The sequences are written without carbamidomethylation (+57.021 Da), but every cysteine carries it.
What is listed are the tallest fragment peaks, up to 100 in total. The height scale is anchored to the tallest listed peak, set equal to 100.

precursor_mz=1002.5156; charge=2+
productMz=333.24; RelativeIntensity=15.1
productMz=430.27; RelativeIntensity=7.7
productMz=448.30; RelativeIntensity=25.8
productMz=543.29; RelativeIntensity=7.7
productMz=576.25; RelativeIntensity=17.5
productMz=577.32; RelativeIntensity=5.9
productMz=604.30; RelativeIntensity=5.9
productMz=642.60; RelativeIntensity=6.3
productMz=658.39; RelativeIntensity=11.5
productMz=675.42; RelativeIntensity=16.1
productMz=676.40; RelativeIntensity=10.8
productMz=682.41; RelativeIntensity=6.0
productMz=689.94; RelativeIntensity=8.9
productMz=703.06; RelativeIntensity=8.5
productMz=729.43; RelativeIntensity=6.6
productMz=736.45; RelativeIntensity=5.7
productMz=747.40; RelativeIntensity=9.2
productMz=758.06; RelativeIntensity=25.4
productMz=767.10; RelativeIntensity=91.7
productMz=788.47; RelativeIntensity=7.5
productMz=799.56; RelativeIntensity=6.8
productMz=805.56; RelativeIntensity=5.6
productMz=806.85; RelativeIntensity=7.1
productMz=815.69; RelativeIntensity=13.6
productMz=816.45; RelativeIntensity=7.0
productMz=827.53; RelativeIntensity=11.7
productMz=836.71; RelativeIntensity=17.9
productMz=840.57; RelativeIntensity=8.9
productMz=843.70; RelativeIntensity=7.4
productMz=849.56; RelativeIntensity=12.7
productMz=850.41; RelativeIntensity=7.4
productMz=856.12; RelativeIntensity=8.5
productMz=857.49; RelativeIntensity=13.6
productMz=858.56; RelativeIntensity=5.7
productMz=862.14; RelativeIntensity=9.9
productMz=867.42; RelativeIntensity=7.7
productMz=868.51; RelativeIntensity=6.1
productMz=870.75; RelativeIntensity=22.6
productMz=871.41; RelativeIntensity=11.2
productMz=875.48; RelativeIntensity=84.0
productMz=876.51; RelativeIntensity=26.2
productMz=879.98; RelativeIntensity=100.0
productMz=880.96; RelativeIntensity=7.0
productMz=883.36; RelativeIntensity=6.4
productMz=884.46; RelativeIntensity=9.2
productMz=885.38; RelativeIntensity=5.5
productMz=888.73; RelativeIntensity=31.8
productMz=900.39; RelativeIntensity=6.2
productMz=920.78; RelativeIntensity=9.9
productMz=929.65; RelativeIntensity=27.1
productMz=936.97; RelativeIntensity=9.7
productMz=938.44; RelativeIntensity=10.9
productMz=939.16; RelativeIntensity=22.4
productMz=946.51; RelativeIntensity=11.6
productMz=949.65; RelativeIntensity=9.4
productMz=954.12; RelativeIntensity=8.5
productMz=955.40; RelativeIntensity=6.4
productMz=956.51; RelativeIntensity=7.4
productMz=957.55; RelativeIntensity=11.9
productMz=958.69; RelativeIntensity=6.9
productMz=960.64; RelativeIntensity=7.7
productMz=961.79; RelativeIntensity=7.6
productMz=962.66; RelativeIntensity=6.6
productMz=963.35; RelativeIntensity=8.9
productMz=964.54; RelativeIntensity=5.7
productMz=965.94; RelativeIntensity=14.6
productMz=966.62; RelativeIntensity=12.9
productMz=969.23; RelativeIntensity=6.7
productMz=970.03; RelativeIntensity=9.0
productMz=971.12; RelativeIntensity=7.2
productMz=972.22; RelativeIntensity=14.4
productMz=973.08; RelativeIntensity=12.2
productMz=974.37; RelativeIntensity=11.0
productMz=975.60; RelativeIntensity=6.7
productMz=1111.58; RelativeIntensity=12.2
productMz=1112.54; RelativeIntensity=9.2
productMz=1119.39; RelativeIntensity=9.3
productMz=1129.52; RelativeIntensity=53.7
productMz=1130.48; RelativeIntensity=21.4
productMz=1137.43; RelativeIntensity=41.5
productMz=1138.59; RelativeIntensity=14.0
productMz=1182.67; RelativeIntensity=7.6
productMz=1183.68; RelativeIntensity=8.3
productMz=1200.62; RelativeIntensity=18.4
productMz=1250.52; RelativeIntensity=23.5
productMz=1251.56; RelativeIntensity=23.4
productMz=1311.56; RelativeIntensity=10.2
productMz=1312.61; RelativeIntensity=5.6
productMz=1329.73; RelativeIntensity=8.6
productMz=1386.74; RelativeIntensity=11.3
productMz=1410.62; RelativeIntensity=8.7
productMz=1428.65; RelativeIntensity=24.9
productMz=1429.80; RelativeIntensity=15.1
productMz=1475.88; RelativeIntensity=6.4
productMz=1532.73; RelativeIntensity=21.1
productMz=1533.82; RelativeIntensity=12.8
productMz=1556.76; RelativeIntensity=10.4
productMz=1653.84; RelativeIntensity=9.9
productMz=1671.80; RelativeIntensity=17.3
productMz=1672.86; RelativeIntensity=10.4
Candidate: IDQDGPKLFDSLVKDGEK
P(correct): 99%
Molecular formula: C88H142N22O31
Mass error: -2.2 ppm
Bond coverage: 13 of 17
Ion assignments:
333.24	y3
430.27	y4-H2O
448.30	y4
576.25	y5
577.32	y5 M+1
658.39	y6-NH3
675.42	y6
689.94	y12^2
736.45	b7-H2O
767.10	y14^2
788.47	y7
849.56	b8-H2O
857.49	y8-H2O
867.42	b8
875.48	y8
876.51	y8 M+1
888.73	y16^2
929.65	b17^2
1111.58	b10-H2O
1112.54	b10-H2O M+1
1129.52	b10
1130.48	b10 M+1
1137.43	y10
1138.59	y10 M+1
1250.52	y11
1251.56	y11 M+1
1311.56	b12-H2O
1329.73	b12
1410.62	b13-H2O
1428.65	b13
1429.80	b13 M+1
1475.88	y13
1532.73	y14
1533.82	y14 M+1
1556.76	b14
1653.84	b15-H2O
1671.80	b15
1672.86	b15 M+1

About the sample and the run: Material from Pseudomonas putida KT2440 was analysed. The sample: strain: KT2440; material: soluble cell lysate, Ni-Sepharose eluate; treatment: His6-PhaF bait pull-down; medium: M63 nitrogen-limited minimal medium with 15 mM sodium octanoate; time: 24 hours; extract: Ni-Sepharose affinity elution. Proteolysis was carried out with trypsin. MS/MS on LTQ Orbitrap Velos, fragmentation by CID. Expect fragment mass errors of up to 0.5 m/z.